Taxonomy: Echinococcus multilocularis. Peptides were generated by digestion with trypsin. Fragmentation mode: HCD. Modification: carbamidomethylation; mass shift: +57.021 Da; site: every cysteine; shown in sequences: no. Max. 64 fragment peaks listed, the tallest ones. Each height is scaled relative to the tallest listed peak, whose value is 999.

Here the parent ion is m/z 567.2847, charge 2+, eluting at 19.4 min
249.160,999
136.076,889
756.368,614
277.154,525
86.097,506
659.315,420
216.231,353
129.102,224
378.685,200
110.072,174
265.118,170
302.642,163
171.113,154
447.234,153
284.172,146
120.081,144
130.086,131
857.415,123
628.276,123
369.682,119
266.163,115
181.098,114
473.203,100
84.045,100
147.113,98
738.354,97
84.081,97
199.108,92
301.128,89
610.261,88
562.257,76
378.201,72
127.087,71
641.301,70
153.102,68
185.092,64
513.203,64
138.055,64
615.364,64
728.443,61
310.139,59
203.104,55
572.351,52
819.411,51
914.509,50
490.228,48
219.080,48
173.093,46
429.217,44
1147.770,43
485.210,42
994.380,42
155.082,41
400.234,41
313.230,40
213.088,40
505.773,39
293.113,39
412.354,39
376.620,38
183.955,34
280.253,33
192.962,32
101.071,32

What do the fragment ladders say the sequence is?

The neutral mass is 1132.555 Da for the 2+ precursor at m/z 567.2847.

y series, read from the C-terminus, beginning at water plus a proton (19.018):
y1 147.113: +128.095 = K
y2 284.172: +137.059 = H
y3 447.234: +163.062 = Y
y4 562.257: +115.023 = D
y5 659.315: +97.058 = P
y6 756.368: +97.053 = P
y7 857.415: +101.047 = T
Last y -> MH+ (whole peptide): 276.15 = a gap (could be L/I + Y, in either order)

From the N-terminus, the b series, with one proton (1.007) as its origin:
b2 277.154: +276.147 = a gap (could be L/I + Y, in either order)
b3 378.201: +101.047 = T

These steps get as far as {276.147}TPPDYHK, leaving the gaps open.

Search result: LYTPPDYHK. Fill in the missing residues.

276.147: LY, 276.147 by calculation
The whole peptide comes to 1132.555 Da, against 1132.555 measured.

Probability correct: 99%
What each peak is: imm(K-NH3) 84.081, imm(L/I) 86.097, imm(H) 110.072, y1-H2O 129.102, y1-NH3 130.086, imm(Y) 136.076, y1 147.113, internal TP-CO 171.113, internal TP-H2O 181.098, internal PD-CO 185.092, internal TP 199.108, internal PD 213.088, a2 249.160, internal YT 265.118, y2-H2O 266.163, b2 277.154, y2 284.172, internal YH 301.128, internal PPD 310.139, y6-H2O 2+ 369.682, b3 378.201, y6 2+ 378.685, y3 447.234, internal PPDY 473.203, y4 562.257, internal PPDYH 610.261, y5-H2O 641.301, y5 659.315, y6-H2O 738.354, y6 756.368, y7 857.415